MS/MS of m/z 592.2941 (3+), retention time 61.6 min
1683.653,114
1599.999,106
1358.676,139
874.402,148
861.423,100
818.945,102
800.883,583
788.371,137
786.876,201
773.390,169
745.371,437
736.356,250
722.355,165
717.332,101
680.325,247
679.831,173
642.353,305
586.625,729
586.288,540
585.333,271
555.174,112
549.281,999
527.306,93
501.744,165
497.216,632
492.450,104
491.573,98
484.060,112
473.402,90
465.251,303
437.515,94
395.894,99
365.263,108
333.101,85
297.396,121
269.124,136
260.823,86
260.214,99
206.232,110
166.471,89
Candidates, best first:
  ERMGSGVERMGPAIER (prob. 99%)
Chemical formula: C71H123N25O24S2
Theoretical neutral mass: 1773.8614 Da
Mass error: -0.5 ppm
Bonds covered: 10 of 15
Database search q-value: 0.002
From protein: Heterogeneous nuclear ribonucleoprotein M (HNRNPM, P52272)
Location: 509-524
Neutral mass: 1773.860 Da
Order taken from the database: G4-V7, P12-I14
Annotated peaks: 269.124 [b2-NH3]; 465.251 [y8(2+)]; 501.744 [b9(2+)]; 549.281 [y15(3+)]; 585.333 [y5]; 586.288 [p-H2O(3+)]; 586.625 [p-NH3(3+)]; 642.353 [y6]; 717.332 [b7]; 736.356 [b14(2+)]; 745.371 [y14(2+)]; 773.390 [y7]; 800.883 [b15(2+)]; 1358.676 [y13]

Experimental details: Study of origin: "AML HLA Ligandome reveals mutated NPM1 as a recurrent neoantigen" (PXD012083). The specimen is from Homo sapiens. Conditions of this sample: material: peripheral blood mononuclear cells; clinical group: acute myeloid leukemia; extract: HLA-bound peptides (immunoprecipitation). The peptides under study were measured in the absence of a protease digestion step. Acquired with CID fragmentation.